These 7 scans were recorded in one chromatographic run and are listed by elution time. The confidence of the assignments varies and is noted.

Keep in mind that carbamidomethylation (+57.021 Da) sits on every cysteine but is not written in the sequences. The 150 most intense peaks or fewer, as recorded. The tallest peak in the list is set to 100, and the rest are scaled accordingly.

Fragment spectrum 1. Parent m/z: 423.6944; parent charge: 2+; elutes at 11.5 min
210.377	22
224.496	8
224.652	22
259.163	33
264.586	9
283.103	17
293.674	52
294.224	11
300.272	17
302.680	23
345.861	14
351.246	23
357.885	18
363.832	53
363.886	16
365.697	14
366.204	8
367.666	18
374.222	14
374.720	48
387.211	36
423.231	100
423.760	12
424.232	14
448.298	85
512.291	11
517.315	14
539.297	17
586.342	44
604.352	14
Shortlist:
#1 SGSS(ph)PGLR(+6)	toss-up, 40%
Fragment assignments:
224.652 y4^2+
259.163 y5-98^2+
294.224 y2
302.680 y6-98^2+
351.246 y3
448.298 y4
517.315 y5-98
604.352 y6-98

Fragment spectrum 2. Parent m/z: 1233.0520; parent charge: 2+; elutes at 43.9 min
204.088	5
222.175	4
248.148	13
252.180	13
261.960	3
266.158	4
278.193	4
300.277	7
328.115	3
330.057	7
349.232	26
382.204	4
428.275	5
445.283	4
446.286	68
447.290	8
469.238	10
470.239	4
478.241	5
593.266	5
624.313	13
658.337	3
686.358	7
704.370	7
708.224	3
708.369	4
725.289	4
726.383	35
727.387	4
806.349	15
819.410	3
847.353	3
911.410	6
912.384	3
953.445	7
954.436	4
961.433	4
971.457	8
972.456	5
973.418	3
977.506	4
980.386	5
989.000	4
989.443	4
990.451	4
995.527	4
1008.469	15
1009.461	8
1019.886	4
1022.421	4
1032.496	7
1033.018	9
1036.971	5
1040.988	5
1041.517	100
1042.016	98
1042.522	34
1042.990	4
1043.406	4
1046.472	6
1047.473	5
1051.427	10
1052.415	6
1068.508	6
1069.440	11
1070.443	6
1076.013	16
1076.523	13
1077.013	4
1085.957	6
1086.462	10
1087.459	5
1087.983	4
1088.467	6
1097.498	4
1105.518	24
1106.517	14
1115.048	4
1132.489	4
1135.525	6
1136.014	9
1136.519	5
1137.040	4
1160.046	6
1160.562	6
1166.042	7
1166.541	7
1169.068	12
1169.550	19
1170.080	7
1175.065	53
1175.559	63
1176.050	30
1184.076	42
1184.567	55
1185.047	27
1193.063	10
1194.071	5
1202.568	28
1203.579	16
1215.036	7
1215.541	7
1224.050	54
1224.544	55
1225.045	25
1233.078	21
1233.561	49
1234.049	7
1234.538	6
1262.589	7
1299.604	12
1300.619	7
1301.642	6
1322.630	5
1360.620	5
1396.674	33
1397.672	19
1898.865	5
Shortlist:
#1 ESS(ph)PPR(+6)EEAPPPPPPTEDSCAK(+4)	very likely, 90%
#2 ES(ph)SPPR(+6)EEAPPPPPPTEDSCAK(+4)	long shot, 10%
The site of the modification is ambiguous.
Chemical formula: C94[13C]6H152[2H]4N27O41PS; Monoisotopic mass: 2464.0863 Da; Bond coverage: 9 of 21
Fragment assignments, assuming the first:
222.175 y2
382.204 y3
469.238 y4
470.239 y4 isotope
686.358 int. PPR(+6)EEA
911.410 y8
971.457 b9-98
972.456 b9-98 isotope
980.386 b8-18
1008.469 y9
1041.517 y19^2+
1042.016 y19^2+ isotope
1042.522 y19^2+ 2nd isotope
1051.427 b9-18
1068.508 b10-98
1069.440 b9
1070.443 b9 isotope
1105.518 y10
1106.517 y10 isotope
1202.568 y11
1203.579 y11 isotope
1224.050 prec-18^2+
1224.544 prec-18^2+ isotope
1225.045 prec-18^2+ 2nd isotope
1396.674 y13
1397.672 y13 isotope

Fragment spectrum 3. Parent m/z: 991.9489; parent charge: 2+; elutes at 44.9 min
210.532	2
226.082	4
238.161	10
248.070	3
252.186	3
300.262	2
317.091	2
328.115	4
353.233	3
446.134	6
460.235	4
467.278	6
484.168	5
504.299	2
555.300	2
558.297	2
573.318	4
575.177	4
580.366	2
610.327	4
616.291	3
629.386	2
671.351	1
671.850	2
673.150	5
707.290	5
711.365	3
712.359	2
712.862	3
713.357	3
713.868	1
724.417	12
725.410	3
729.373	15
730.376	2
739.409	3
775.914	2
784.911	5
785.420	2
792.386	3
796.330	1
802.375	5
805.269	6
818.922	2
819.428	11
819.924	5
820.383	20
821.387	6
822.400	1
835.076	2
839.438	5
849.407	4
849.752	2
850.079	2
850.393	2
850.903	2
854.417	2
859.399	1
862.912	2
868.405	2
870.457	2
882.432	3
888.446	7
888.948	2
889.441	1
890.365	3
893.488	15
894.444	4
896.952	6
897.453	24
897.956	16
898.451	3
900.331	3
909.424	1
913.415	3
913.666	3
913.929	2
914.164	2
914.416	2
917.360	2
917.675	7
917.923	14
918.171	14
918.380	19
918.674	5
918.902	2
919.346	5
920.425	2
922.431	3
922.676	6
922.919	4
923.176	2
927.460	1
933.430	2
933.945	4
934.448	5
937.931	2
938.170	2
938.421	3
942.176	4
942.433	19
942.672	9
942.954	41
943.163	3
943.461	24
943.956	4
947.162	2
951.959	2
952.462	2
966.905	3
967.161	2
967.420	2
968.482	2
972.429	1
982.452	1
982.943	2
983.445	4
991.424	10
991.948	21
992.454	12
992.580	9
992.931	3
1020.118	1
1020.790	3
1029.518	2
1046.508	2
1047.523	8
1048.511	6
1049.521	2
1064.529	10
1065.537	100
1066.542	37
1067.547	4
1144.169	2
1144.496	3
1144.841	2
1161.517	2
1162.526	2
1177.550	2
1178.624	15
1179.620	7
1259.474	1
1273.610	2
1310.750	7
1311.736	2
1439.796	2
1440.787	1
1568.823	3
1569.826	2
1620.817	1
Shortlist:
#1 SCS(ph)EEK(+4)IPEDGSLNTTK(+4)	near certain, 98%
Chemical formula: C76H120[2H]8N21O36PS; Monoisotopic mass: 1981.8791 Da; Bond coverage: 13 of 16
Fragment assignments:
248.070 b2
252.186 y2
317.091 b3-98
353.233 y3
446.134 b4-98
467.278 y4
504.299 int. EEK(+4)I
575.177 b5-98
580.366 y5
673.150 b5
707.290 b6-98
724.417 y7
775.914 y14-18^2+
784.911 y14^2+
785.420 y14^2+ isotope
805.269 b6
819.428 y15-98^2+
819.924 y15-98^2+ isotope
820.383 b7-98
821.387 b7-98 isotope
822.400 y8-17
839.438 y8
859.399 y15-18^2+
868.405 y15^2+
900.331 b7-18
942.954 prec-98^2+
943.461 prec-98^2+ isotope
943.956 prec-98^2+ 2nd isotope
968.482 y9
983.445 prec-17^2+
991.948 prec^2+
992.454 prec^2+ isotope
1047.523 y10-18
1048.511 y10-17
1049.521 y10-17 isotope
1065.537 y10
1066.542 y10 isotope
1067.547 y10 2nd isotope
1161.517 b10-98
1162.526 b10-98 isotope
1178.624 y11
1179.620 y11 isotope
1259.474 b10
1310.750 y12
1439.796 y13
1440.787 y13 isotope
1568.823 y14
1569.826 y14 isotope

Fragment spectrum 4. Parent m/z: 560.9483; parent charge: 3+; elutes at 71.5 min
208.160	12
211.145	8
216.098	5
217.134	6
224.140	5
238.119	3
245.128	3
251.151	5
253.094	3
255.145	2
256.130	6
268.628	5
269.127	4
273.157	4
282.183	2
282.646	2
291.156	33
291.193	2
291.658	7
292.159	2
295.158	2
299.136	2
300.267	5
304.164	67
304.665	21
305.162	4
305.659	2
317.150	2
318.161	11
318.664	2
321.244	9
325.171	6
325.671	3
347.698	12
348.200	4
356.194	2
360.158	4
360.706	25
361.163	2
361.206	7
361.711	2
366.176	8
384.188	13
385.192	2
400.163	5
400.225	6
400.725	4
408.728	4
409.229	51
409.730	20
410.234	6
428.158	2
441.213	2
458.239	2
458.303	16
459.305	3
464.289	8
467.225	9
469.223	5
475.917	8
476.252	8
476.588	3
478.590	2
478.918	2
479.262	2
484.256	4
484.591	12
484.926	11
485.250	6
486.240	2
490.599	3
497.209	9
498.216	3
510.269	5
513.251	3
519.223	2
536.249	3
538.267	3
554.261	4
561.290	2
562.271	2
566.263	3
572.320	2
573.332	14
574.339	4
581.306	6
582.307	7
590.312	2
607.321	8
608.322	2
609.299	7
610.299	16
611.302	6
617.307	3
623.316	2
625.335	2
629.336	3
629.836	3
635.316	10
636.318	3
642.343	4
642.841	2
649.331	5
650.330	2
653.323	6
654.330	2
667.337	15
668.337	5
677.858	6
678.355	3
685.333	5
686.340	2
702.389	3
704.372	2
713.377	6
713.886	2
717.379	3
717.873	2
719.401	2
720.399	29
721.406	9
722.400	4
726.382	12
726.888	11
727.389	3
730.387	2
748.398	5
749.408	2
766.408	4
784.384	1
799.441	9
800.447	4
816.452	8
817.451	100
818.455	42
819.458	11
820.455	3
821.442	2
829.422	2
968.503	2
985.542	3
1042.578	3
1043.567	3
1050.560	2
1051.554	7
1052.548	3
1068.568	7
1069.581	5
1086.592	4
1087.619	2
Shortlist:
#1 IPASQT(ph)SVPFDHLGK(+4)	long shot, 35%
#2 IPASQTS(ph)VPFDHLGK(+4)	long shot, 30%
#3 IPAS(ph)QTSVPFDHLGK(+4)	long shot, 30%
The site of the modification is ambiguous.
Fragment assignments, assuming the first:
208.160 y2
211.145 b2
238.119 int. PAS-18
256.130 int. PAS
282.183 b3
321.244 y3
360.158 int. PFD
360.706 y6^2+
361.163 int. PFD isotope
361.206 y6^2+ isotope
361.711 y6^2+ 2nd isotope
366.176 int. DHL
384.188 int. PASQ
385.192 int. PASQ isotope
400.163 int. FDH
400.225 y7-18^2+
400.725 y7-18^2+ isotope
409.229 y7^2+
409.730 y7^2+ isotope
410.234 y7^2+ 2nd isotope
458.303 y4
459.305 y4 isotope
467.225 y12^3+
479.262 b5-18
513.251 int. FDHL
573.332 y5
574.339 y5 isotope
610.299 int. PFDHL
611.302 int. PFDHL isotope
667.337 b7-98
668.337 b7-98 isotope
702.389 y6-18
720.399 y6
721.406 y6 isotope
766.408 b8-98
784.384 y14^2+
799.441 y7-18
800.447 y7-18 isotope
817.451 y7
818.455 y7 isotope
819.458 y7 2nd isotope
820.455 y7 3rd isotope
985.542 y9-18
1086.592 y10-98

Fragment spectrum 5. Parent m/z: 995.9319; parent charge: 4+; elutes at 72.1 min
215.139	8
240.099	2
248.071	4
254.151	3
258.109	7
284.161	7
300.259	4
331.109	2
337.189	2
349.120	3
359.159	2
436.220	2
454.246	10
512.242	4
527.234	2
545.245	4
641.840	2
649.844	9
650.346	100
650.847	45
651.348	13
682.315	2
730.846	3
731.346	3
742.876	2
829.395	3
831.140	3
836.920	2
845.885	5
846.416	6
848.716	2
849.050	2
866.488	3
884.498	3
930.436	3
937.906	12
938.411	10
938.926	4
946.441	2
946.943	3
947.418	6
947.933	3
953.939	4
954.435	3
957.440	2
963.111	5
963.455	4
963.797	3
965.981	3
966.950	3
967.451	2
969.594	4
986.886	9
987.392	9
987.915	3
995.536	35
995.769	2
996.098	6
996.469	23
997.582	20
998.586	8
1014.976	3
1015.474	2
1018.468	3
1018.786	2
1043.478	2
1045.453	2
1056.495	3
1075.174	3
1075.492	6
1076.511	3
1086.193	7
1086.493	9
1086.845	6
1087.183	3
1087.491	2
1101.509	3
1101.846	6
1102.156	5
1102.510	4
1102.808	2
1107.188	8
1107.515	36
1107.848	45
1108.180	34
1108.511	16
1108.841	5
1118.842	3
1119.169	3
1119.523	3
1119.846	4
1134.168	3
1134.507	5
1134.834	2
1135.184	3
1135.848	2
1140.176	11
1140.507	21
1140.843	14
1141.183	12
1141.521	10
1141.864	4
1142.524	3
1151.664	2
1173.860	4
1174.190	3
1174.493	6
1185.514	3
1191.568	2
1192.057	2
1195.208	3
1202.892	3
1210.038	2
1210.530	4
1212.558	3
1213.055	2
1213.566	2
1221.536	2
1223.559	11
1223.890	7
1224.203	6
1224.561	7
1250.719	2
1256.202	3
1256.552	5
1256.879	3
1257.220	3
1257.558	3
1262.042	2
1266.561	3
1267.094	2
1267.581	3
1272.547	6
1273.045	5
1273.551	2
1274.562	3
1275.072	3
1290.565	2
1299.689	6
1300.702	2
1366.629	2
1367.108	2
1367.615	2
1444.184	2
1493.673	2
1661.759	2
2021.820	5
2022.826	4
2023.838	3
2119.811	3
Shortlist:
#1 LTSCTPGLEDEK(+4)EAS(ph)ENETDM(ox)EDPR(+6)EIQTDSWR(+6)	toss-up, 60%
#2 LTSCT(ph)PGLEDEK(+4)EASENETDM(ox)EDPR(+6)EIQTDSWR(+6)	long shot, 15%
#3 LTS(ph)CTPGLEDEK(+4)EASENETDM(ox)EDPR(+6)EIQTDSWR(+6)	long shot, 10%
The site of the modification is ambiguous.
Fragment assignments, assuming the first:
215.139 b2
284.161 b3-18
331.109 int. TSC-18
349.120 int. TSC
454.246 y3
512.242 y8-17^2+
545.245 b5-18
641.840 y10-17^2+
650.346 y10^2+
650.847 y10^2+ isotope
651.348 y10^2+ 2nd isotope
845.885 y13^2+
953.939 y15^2+
954.435 y15^2+ isotope
1018.468 y16^2+
1043.478 y17-64^2+
1075.492 y17^2+
1140.176 y28^3+
1140.507 y28^3+ isotope
1140.843 y28^3+ 2nd isotope
1141.183 y28^3+ 3rd isotope
1174.493 y19-98^2+
1185.514 b11-18
1210.038 y20-98^2+
1210.530 y20-98^2+ isotope
1256.202 y31^3+
1274.562 y21-98^2+
1275.072 y21-98^2+ isotope
1299.689 y10
1300.702 y10 isotope

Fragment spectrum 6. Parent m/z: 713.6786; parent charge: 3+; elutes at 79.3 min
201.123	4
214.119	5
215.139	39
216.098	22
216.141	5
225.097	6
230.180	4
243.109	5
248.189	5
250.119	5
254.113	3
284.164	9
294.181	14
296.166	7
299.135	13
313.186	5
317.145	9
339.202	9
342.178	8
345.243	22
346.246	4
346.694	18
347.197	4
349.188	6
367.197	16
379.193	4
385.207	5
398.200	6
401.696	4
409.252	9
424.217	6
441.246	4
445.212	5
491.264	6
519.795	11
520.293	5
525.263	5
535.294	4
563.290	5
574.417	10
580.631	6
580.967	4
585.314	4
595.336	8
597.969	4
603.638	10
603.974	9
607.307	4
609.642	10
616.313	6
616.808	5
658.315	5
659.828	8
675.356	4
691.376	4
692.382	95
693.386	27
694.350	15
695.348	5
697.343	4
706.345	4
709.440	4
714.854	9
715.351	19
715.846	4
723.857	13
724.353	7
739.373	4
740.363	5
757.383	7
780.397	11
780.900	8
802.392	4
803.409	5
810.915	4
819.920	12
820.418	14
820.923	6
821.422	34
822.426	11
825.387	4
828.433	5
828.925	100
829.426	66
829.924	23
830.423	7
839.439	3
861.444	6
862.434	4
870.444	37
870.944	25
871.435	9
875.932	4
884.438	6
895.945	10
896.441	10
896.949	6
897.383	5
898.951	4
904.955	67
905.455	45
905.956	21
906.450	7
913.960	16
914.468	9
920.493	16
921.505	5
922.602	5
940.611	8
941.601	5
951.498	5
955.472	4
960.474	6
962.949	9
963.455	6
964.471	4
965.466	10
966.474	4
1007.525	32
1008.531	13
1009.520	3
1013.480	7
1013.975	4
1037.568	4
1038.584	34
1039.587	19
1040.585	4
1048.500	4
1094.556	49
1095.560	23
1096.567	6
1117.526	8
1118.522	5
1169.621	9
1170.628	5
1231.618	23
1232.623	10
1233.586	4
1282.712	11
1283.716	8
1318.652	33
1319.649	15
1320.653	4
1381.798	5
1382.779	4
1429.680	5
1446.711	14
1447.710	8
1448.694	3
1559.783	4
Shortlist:
#1 LTST(ph)PLQSHSSVEPWLDR(+6)	very likely, 95%
Chemical formula: C84[13C]6H142N25O33P; Monoisotopic mass: 2138.0141 Da; Bond coverage: 15 of 17
Fragment assignments:
215.139 b2
216.098 int. QS
216.141 b2 isotope
225.097 int. SH
284.164 b3-18
296.166 y2
339.202 int. PLQ
346.694 y5^2+
347.197 y5^2+ isotope
385.207 b4-98
409.252 y3
563.290 int. PLQSH
595.336 y4
607.307 y10-18^2+
616.313 y10^2+
659.828 y11^2+
675.356 y5-17
692.382 y5
693.386 y5 isotope
715.351 y12-17^2+
715.846 y12-17^2+ isotope
723.857 y12^2+
724.353 y12^2+ isotope
780.397 y13^2+
780.900 y13^2+ isotope
803.409 y6-18
819.920 y14-18^2+
820.418 y14-17^2+
820.923 y14-17^2+ isotope
821.422 y6
822.426 y6 isotope
828.925 y14^2+
829.426 y14^2+ isotope
829.924 y14^2+ 2nd isotope
830.423 y14^2+ 3rd isotope
870.444 y15-98^2+
870.944 y15-98^2+ isotope
913.960 y16-98^2+
914.468 y16-98^2+ isotope
920.493 y7
921.505 y7 isotope
962.949 y16^2+
963.455 y16^2+ isotope
1007.525 y8
1008.531 y8 isotope
1013.480 y17^2+
1013.975 y17^2+ isotope
1094.556 y9
1095.560 y9 isotope
1096.567 y9 2nd isotope
1231.618 y10
1232.623 y10 isotope
1318.652 y11
1319.649 y11 isotope
1320.653 y11 2nd isotope
1429.680 y12-17
1446.711 y12
1447.710 y12 isotope
1559.783 y13

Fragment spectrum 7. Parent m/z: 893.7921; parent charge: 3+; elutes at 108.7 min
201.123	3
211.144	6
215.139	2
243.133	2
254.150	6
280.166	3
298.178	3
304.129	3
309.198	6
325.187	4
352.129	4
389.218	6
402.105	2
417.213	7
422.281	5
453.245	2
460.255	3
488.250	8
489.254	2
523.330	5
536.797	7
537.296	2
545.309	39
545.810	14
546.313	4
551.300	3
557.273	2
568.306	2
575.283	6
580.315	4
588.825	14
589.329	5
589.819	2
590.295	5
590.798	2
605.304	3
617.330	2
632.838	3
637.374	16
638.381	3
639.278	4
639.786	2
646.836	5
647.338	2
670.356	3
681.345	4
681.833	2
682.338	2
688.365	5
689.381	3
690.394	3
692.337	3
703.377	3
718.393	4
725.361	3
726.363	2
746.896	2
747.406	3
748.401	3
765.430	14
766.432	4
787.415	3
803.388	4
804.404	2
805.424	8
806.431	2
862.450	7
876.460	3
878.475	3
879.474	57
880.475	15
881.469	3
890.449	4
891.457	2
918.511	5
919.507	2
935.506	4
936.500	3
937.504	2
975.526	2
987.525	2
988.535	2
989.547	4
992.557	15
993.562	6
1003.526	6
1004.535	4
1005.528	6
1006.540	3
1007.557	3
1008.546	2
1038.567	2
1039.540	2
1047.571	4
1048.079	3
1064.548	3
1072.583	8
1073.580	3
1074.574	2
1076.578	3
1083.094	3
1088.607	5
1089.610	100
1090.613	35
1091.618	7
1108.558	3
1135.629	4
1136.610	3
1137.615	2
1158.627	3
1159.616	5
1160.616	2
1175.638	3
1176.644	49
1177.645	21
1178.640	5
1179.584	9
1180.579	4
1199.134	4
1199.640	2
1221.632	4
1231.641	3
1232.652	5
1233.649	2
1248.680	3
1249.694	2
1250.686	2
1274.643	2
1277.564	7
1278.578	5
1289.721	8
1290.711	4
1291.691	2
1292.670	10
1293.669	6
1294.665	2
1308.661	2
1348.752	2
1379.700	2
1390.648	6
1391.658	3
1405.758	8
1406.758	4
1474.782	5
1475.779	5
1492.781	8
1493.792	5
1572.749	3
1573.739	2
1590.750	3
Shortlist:
#1 ALS(ph)YASLDK(+4)EDLLSPINQNTLQR(+6)	near certain, 99%
Chemical formula: C106[13C]6H182[2H]4N31O42P; Monoisotopic mass: 2678.3562 Da; Bond coverage: 14 of 22
Fragment assignments:
201.123 int. SL
211.144 int. PI
215.139 int. TL
254.150 b3-98
280.166 int. LSP-18
298.178 int. LSP
309.198 y2
325.187 int. PIN
352.129 b3
402.105 int. S(ph)YA
417.213 b4-98
422.281 y3
453.245 int. PINQ
488.250 b5-98
489.254 b5-98 isotope
523.330 y4
536.797 y9-17^2+
537.296 y9-17^2+ isotope
545.309 y9^2+
545.810 y9^2+ isotope
546.313 y9^2+ 2nd isotope
575.283 b6-98
580.315 y10-17^2+
588.825 y10^2+
589.329 y10^2+ isotope
590.295 b11-98^2+
590.798 b11-98^2+ isotope
637.374 y5
638.381 y5 isotope
639.278 b11^2+
646.836 b12-98^2+
647.338 b12-98^2+ isotope
688.365 b7-98
703.377 b13-98^2+
746.896 b14-98^2+
765.430 y6
766.432 y6 isotope
803.388 b8-98
862.450 y7-17
879.474 y7
880.475 y7 isotope
935.506 b9-98
975.526 y8-17
992.557 y8
993.562 y8 isotope
1038.567 y18-18^2+
1047.571 y18^2+
1048.079 y18^2+ isotope
1064.548 b10-98
1072.583 y9-17
1073.580 y9-17 isotope
1074.574 y9-17 2nd isotope
1083.094 y19^2+
1089.610 y9
1090.613 y9 isotope
1091.618 y9 2nd isotope
1158.627 y10-18
1159.616 y10-17
1160.616 y10-17 isotope
1176.644 y10
1177.645 y10 isotope
1178.640 y10 2nd isotope
1179.584 b11-98
1180.579 b11-98 isotope
1199.134 y21-98^2+
1199.640 y21-98^2+ isotope
1277.564 b11
1278.578 b11 isotope
1289.721 y11
1292.670 b12-98
1293.669 b12-98 isotope
1294.665 b12-98 2nd isotope
1390.648 b12
1391.658 b12 isotope
1405.758 b13-98
1406.758 b13-98 isotope
1492.781 b14-98
1493.792 b14-98 isotope
1572.749 b14-18
1573.739 b14-18 isotope
1590.750 b14

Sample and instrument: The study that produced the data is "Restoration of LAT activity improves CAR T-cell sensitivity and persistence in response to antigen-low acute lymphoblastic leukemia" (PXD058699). Sample from Homo sapiens. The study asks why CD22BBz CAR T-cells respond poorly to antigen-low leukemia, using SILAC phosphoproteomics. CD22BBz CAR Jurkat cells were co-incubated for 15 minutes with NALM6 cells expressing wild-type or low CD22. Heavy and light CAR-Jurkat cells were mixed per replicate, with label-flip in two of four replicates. Sample details: strain: Jurkat (CD22BBz CAR clone) co-incubated with NALM6; material: cells; time: 15 min co-incubation; extract: phosphopeptides (TiO2 and Fe-NTA enrichment); fraction: high pH fraction 5. The protease used was trypsin. Which instrument and fragmentation? Q Exactive HF-X and HCD.